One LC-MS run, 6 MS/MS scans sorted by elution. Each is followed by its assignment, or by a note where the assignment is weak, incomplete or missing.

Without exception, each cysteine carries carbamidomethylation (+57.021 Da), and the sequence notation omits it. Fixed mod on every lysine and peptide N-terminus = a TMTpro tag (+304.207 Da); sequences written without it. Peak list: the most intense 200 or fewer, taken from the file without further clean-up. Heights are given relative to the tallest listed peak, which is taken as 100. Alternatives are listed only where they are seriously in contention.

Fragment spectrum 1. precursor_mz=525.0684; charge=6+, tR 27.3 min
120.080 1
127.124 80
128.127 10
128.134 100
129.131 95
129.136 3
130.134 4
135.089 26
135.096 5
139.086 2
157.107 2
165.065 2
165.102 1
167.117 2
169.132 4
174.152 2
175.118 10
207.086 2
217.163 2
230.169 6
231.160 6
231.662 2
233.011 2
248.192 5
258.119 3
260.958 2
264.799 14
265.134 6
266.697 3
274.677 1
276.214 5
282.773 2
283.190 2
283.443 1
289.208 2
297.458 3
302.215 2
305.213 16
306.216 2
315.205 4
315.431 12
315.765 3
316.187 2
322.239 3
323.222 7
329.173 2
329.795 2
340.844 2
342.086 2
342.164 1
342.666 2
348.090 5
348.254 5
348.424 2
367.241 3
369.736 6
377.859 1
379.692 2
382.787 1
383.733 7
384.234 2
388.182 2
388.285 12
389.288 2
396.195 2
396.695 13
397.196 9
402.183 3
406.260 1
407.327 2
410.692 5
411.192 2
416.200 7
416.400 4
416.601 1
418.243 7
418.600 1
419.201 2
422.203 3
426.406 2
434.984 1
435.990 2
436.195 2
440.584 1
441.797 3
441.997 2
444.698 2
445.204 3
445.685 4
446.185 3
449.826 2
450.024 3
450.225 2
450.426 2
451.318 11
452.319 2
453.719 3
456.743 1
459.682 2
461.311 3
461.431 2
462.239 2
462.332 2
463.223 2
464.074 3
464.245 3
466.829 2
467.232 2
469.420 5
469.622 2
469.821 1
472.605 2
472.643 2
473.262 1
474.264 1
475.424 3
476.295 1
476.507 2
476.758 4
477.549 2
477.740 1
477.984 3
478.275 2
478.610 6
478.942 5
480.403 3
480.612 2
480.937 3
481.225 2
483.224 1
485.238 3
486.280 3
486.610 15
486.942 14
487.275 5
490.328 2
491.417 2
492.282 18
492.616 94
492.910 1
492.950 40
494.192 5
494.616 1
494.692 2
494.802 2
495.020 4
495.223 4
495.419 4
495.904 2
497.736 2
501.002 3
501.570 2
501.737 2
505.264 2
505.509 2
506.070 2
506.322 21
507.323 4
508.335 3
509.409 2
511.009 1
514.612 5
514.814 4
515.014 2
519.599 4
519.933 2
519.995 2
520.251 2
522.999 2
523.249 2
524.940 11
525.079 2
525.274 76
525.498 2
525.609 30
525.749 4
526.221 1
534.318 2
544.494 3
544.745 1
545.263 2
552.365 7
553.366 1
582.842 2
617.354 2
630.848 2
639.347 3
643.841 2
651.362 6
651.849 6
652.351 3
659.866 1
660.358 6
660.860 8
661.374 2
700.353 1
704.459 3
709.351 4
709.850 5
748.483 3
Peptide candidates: not identified

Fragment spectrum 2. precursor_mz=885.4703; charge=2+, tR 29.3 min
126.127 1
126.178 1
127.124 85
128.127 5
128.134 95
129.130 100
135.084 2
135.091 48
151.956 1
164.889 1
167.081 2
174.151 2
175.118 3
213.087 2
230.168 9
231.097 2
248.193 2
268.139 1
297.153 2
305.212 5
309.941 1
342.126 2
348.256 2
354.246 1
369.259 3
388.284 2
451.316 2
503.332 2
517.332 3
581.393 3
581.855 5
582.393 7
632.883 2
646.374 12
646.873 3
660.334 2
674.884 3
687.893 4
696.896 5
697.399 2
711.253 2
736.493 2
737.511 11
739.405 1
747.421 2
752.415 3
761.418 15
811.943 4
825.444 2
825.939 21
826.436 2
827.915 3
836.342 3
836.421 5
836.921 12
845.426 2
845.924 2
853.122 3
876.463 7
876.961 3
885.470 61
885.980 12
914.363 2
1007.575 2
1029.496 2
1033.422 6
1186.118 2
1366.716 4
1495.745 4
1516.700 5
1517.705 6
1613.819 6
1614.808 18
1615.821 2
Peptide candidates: no reliable match

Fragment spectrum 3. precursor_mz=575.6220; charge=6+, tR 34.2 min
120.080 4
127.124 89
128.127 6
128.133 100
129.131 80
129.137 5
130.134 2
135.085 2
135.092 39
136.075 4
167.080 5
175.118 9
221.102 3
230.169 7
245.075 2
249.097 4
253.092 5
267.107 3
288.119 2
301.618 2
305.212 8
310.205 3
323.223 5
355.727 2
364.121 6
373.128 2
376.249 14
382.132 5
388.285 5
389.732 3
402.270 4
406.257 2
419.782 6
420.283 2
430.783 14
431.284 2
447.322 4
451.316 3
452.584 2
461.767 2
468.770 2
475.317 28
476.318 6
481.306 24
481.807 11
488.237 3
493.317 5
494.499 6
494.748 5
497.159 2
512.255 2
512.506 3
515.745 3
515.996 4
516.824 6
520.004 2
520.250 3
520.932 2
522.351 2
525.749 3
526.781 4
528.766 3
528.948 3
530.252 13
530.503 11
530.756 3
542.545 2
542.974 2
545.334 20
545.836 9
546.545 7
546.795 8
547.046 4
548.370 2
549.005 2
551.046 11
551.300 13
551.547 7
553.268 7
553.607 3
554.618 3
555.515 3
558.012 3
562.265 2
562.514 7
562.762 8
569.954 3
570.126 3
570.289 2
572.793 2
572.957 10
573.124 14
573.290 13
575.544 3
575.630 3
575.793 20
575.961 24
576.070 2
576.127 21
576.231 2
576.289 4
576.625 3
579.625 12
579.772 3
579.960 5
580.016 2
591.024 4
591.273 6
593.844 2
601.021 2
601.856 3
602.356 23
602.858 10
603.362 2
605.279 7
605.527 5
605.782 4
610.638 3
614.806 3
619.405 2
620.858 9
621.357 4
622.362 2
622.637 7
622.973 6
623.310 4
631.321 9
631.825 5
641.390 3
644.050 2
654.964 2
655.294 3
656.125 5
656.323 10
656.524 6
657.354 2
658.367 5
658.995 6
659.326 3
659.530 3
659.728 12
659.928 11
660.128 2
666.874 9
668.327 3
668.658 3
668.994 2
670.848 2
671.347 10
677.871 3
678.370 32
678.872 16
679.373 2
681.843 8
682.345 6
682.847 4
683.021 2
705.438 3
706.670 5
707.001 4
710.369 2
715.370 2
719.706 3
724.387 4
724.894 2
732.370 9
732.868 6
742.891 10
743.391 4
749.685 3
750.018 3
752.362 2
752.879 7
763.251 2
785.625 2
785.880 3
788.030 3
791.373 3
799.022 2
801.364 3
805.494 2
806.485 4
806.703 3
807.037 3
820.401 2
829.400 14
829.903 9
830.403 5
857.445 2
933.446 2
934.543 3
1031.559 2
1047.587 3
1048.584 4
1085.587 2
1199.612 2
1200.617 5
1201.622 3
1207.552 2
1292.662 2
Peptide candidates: no peptide assigned

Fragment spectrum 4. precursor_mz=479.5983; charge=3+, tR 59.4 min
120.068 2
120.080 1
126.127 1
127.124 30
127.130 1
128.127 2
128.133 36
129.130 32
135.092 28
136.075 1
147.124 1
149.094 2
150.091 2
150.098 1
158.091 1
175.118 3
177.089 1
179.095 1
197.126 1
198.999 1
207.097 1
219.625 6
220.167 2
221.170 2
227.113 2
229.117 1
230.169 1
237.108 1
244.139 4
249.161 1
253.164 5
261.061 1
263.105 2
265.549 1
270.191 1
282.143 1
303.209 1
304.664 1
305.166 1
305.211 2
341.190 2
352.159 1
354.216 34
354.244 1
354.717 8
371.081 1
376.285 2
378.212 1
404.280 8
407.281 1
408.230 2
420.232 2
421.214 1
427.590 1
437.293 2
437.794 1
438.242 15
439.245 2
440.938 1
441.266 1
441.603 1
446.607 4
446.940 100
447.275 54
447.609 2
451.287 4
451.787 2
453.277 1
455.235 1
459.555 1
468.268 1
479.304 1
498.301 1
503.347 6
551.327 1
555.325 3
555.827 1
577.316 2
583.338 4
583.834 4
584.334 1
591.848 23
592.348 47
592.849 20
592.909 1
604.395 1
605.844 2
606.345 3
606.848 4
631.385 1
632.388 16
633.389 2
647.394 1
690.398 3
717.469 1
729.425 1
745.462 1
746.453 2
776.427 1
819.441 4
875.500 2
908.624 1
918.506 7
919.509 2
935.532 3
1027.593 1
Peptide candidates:
  VVELRPPS(ph)R: very likely, 95%
Calculated mass: 1435.7873 Da
Precursor mass error: -9.9 ppm
Matched intensity: 62%
Bonds covered: 5 of 8
From protein: PHD and RING finger domain-containing protein 1 (PHRF1, Q9P1Y6)
Position in protein: 984-992
Order taken from the database: L4-R5, P6-S8
Matched peaks:
- 126.13: tag reporter
- 127.12: tag reporter
- 127.13: tag reporter
- 128.13: tag reporter
- 128.13: tag reporter
- 129.13: tag reporter
- 158.09: y1-NH3
- 175.12: y1
- 219.63: y4-H3PO4 2+
- 229.12: VE internal
- 244.14: y2-H3PO4
- 270.19: LR internal
- 305.21: cleaved tag
- 341.19: y3-H3PO4
- 354.22: y6-H3PO4 2+
- 354.72: y6-H3PO4 2+ iso1
- 376.29: a1
- 404.28: b1
- 438.24: y4-H3PO4
- 439.25: y4-H3PO4 iso1
- 446.94: precursor-H3PO4 3+
- 447.28: precursor-H3PO4 3+ iso1
- 447.61: precursor-H3PO4 3+ iso2
- 451.29: b5 2+
- 451.79: b5 2+ iso1
- 468.27: y8-H3PO4 2+
- 498.30: VELR internal
- 503.35: b2
- 604.40: a3
- 632.39: b3
- 633.39: b3 iso1
- 935.53: y8-H3PO4

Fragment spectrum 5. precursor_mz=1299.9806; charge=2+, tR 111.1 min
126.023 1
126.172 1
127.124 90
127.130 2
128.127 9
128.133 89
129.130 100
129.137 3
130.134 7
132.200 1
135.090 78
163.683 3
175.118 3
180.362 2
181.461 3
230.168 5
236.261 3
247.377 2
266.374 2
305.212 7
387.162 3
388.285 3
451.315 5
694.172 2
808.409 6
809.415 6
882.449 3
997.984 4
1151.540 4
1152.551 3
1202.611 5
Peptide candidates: unassigned

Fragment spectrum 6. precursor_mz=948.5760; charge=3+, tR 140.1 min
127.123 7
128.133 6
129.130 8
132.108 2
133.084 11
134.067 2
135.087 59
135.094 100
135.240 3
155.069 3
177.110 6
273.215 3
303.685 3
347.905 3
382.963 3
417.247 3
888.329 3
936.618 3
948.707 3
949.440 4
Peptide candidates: not identified

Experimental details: Species in the dataset: Homo sapiens and Bos taurus. Sample conditions: strain: Expi293; material: cell line tryptic peptides; treatment: pooled quench conditions; extract: phosphopeptide enriched (Zr IMAC); pooled channels: Tris, hydroxylamine, methylamine quench. The protease used was trypsin. The measurements used Orbitrap Ascend as the mass spectrometer and HCD for fragmentation.